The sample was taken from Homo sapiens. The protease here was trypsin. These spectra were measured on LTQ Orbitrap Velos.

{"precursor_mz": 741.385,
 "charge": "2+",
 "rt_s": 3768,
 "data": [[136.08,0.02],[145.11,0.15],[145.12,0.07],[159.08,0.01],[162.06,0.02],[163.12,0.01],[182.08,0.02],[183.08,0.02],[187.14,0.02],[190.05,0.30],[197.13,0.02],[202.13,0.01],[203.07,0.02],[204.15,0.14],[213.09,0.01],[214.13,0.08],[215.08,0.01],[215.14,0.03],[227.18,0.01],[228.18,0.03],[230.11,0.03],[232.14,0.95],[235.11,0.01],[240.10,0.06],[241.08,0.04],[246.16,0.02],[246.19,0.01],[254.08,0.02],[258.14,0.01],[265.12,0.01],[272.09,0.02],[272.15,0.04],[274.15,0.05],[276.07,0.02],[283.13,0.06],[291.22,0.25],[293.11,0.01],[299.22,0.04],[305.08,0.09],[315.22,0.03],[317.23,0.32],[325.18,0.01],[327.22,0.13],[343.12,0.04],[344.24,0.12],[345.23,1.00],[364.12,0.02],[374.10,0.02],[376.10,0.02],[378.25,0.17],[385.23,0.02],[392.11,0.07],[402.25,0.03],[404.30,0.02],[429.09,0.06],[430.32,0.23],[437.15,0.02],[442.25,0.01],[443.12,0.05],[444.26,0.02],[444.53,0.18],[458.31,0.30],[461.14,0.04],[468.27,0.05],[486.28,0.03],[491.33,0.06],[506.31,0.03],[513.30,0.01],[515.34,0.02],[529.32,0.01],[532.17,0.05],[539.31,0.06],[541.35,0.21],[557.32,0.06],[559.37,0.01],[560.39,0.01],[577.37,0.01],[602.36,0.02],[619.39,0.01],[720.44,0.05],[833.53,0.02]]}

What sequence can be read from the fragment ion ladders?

For precursor m/z 741.385 and charge 2+: neutral mass 1480.755 Da.

y series, C-terminal end first, starting from the mass of water plus a proton (19.018):
y1 291.22: +272.20 = K(+144.10)
y2 378.25: +87.03 = S
y3 491.33: +113.08 = L/I
y4 619.39: +128.06 = Q
y5 720.44: +101.05 = T
y6 833.53: +113.09 = L/I
Between the last y ion and the whole peptide (MH+): 648.23 = residues not identified by this step

With a proton (1.007) as the starting point, the b ladder from the N-terminus reads:
b1 190.05: +189.04 = M(+15.99) with the terminal +42.01
b2 305.08: +115.03 = D
b3 392.11: +87.03 = S

From b 392.11, y 833.53 and the neutral mass: 257.13 = a gap that fits A + W, or R + T (order open)

Together the steps give (ac)-M(ox)DS<gap 257.13>LTQLSK(itraq4), with each open stretch written as its mass. Read L as L or I.

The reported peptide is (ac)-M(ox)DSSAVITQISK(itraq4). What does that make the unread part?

SAV weighs 257.138, for the gap of 257.13.
The whole peptide comes to 1480.756 Da, against 1480.755 measured.

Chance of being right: 0.99
Peaks accounted for:
291.22  y1
378.25  y2
491.33  y3
619.39  y4
720.44  y5
833.53  y6
190.05  b1
305.08  b2
392.11  b3
602.36  y4-NH3
241.08  b2-CH4SO
374.10  b3-H2O
461.14  b4-H2O
532.17  b5-H2O
162.06  a1
364.12  a3